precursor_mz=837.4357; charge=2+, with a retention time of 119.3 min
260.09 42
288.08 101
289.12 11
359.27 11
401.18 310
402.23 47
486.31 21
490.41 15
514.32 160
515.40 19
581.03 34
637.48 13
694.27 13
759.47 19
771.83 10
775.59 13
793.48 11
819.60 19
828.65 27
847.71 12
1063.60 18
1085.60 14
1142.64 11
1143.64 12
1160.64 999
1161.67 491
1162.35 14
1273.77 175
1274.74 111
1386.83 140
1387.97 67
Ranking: {"[Carbamidomethyl]-VMIIPTDEEVMIAR": 0.80}
Explained peaks: {"y4+": 490.41, "y10+": 1160.64, "y10++": 581.03, "y11+": 1273.77, "y12+": 1386.83, "b2+": 288.08, "b3+": 401.18, "b4+": 514.32, "b9+": 1085.60, "y10-H2O+": 1142.64, "a2+": 260.09, "a4+": 486.31, "parent-H2O++": 828.65, "b3+ isotope": 402.23, "b4+ isotope": 515.40, "y10+ isotope": 1161.67, "y11+ isotope": 1274.74, "y12+ isotope": 1387.97}

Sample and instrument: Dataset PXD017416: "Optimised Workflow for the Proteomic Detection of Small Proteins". Sample organism: Bacillus subtilis subsp. subtilis str. 168. Sample details: strain: 168 trp+; material: cells; extract: trypsin digest; method: LTQ Orbitrap Elite, CID. The protease here was trypsin. Spectra were acquired by CID fragmentation. Fragment tolerance: 0.5 m/z.